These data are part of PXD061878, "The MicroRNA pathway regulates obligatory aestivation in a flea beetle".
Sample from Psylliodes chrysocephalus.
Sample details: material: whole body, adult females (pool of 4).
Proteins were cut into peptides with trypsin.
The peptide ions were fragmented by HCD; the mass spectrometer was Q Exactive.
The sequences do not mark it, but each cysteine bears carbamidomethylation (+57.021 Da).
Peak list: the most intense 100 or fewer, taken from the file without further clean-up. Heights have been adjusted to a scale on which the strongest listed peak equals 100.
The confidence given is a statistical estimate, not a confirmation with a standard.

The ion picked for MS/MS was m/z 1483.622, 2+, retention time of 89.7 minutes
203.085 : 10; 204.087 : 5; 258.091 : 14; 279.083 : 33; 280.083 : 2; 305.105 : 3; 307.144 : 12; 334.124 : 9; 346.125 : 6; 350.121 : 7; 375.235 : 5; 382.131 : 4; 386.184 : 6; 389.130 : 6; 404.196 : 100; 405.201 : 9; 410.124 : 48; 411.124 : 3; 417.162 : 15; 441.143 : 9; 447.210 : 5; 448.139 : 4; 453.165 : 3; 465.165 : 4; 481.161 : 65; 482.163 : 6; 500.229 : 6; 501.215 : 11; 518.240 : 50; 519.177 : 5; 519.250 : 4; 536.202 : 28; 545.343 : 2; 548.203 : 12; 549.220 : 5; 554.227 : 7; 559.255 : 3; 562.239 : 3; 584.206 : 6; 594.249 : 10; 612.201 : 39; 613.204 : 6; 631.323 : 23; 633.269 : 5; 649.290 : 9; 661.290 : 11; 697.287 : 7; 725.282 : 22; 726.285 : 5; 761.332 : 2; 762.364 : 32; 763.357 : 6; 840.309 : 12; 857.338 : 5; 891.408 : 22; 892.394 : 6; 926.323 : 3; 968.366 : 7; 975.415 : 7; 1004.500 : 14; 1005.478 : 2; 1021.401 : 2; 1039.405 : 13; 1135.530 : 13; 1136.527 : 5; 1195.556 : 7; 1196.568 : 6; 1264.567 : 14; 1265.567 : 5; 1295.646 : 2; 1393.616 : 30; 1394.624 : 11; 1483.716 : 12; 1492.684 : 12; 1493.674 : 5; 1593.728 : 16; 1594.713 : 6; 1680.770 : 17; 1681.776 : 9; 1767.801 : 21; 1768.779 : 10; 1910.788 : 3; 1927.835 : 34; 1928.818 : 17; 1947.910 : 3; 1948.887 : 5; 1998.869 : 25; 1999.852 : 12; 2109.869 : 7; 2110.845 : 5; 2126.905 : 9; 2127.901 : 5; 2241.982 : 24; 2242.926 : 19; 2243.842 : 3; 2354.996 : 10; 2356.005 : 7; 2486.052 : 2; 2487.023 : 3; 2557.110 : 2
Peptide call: M(+15.99)MMAMIDQACSSTVEEMLEMLNPCK (0.70); alternatively MM(+15.99)MAMIDQACSSTVEEMLEMLNPCK (0.25)
Labelled peaks, assuming the first:
m/z 203.085: int(MA)
m/z 258.091: int(PC)
m/z 279.083: b2
m/z 280.083: b2+i
m/z 307.144: y2
m/z 334.124: int(MMA)
m/z 346.125: b3-CH4SO
m/z 382.131: a3
m/z 386.184: y3-H2O
m/z 404.196: y3
m/z 405.201: y3+i
m/z 410.124: b3
m/z 411.124: b3+i
m/z 417.162: b4-CH4SO
m/z 447.210: int(MAMI)
m/z 453.165: a4
m/z 465.165: int(MMAM)
m/z 481.161: b4
m/z 482.163: b4+i
m/z 500.229: y4-H2O
m/z 501.215: y4-NH3
m/z 518.240: y4
m/z 548.203: b5-CH4SO
m/z 584.206: a5
m/z 612.201: b5
m/z 613.204: b5+i
m/z 631.323: y5
m/z 661.290: b6-CH4SO
m/z 697.287: a6
m/z 725.282: b6
m/z 726.285: b6+i
m/z 762.364: y6
m/z 840.309: b7
m/z 891.408: y7
m/z 968.366: b8
m/z 975.415: b9-CH4SO
m/z 1004.500: y8
m/z 1021.401: b9-H2O
m/z 1039.405: b9
m/z 1135.530: y9
m/z 1136.527: y9+i
m/z 1264.567: y10
m/z 1265.567: y10+i
m/z 1393.616: y11
m/z 1394.624: y11+i
m/z 1492.684: y12
m/z 1593.728: y13
m/z 1680.770: y14
m/z 1681.776: y14+i
m/z 1767.801: y15
m/z 1910.788: y16-NH3
m/z 1927.835: y16
m/z 1998.869: y17
m/z 2109.869: y18-NH3
m/z 2126.905: y18
m/z 2127.901: y18+i
m/z 2241.982: y19
m/z 2354.996: y20
m/z 2356.005: y20+i
m/z 2486.052: y21
m/z 2557.110: y22